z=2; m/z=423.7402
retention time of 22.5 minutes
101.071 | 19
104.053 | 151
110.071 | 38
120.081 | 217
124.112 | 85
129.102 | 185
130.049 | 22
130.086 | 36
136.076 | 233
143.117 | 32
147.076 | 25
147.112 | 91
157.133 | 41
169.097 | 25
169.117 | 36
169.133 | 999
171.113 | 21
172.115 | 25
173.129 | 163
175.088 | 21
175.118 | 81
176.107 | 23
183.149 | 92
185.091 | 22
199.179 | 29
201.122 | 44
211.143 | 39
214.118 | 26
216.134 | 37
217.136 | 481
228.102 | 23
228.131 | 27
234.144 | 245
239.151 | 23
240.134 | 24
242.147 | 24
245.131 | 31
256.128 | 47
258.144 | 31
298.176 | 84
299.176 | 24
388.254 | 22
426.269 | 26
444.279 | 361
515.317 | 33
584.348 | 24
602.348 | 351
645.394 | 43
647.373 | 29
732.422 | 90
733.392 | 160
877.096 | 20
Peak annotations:
  147.11 y1 +K
  234.14 y2 +S
  444.28 y4 +PL
  515.32 y5 +A
  602.35 y6 +S
  733.39 y7 +M
  245.13 b2 +LM
  129.10 y1-18
  130.09 y1-17
  216.13 y2-18
  426.27 y4-18
  217.14 a2
  256.13 int SAP
  298.18 int PLS
  104.05 immonium M
Sequence: LMSAPLSK
Match confidence: high
Modifications: none; Precursor mass error: -2.6 ppm

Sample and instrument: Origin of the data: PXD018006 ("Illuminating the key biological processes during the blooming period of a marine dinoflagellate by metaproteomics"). Organism(s): Prorocentrum donghaiense. Experimental condition: material: cells (field phytoplankton); setting: coastal sea, dinoflagellate bloom area; extract: tryptic peptides, high-pH reversed-phase fraction. Digestion protease: trypsin. Recorded with HCD fragmentation (instrument: Q Exactive HF).